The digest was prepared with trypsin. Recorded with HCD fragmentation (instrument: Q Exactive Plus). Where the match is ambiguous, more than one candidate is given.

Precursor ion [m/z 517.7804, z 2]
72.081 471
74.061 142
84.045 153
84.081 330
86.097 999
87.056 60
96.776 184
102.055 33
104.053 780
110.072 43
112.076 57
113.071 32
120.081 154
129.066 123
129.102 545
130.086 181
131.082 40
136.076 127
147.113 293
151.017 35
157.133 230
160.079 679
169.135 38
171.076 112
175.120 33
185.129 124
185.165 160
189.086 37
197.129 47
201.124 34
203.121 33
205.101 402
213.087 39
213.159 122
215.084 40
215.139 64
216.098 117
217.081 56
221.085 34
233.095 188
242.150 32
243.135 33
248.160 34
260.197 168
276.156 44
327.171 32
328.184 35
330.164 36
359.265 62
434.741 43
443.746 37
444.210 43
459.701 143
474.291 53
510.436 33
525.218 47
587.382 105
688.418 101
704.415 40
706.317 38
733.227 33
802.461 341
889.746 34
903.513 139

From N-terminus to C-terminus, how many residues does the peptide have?
9 residues long.

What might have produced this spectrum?
MTNTLDVLK
Posterior probability: 0.99

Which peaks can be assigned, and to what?
mz,ion
147.113,y1+
260.197,y2+
359.265,y3+
474.291,y4+
587.382,y5+
688.418,y6+
802.461,y7+
903.513,y8+
233.095,b2+
129.102,y1-H2O+
130.086,y1-NH3+
443.746,y8-NH3++
215.084,b2-H2O+
205.101,a2+
185.165,int. VL-CO
197.129,int. TL-H2O
213.159,int. VL
215.139,int. TL
216.098,int. TN
328.184,int. LDV
330.164,int. TLD
444.210,int. NTLD
72.081,V immonium
74.061,T immonium
84.081,K-NH3 immonium
86.097,L/I immonium
87.056,N immonium
104.053,M immonium

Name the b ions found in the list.
b2.

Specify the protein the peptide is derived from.
Putative NAD(P)H nitroreductase YodC (yodC, P81102, Bacillus subtilis), residues 1 to 9.